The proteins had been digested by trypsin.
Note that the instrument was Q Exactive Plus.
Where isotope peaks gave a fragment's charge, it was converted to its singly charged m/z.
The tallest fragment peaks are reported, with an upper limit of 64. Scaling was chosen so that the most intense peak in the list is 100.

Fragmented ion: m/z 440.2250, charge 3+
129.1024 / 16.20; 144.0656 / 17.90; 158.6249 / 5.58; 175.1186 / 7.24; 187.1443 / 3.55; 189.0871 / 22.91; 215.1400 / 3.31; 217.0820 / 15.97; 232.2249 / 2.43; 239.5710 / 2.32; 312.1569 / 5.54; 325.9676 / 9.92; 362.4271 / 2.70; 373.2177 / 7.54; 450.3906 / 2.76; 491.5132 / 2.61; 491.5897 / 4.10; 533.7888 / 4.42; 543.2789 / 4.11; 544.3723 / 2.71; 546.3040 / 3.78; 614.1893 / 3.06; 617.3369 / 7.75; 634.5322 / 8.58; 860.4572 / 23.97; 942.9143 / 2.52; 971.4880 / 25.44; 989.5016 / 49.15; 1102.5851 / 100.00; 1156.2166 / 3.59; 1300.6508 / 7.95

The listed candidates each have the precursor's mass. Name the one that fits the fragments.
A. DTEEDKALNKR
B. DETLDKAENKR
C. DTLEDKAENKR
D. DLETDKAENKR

C fits best. Tally of matched b and y ions: 3 for A, 5 for B, 8 for C and 5 for D.

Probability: 99%
Fragment ions:
- 175.1186: y1 +R
- 546.3040: y4 +ENK
- 617.3369: y5 +A
- 373.2177: y6++ +K
- 860.4572: y7 +D
- 989.5016: y8 +E
- 1102.5851: y9 +L
- 217.0820: b2 +DT
- 971.4880: y8-H2O
- 543.2789: y9-NH3++
- 312.1569: b3-H2O
- 189.0871: a2
- 187.1443: int(TL-CO)
- 215.1400: int(TL)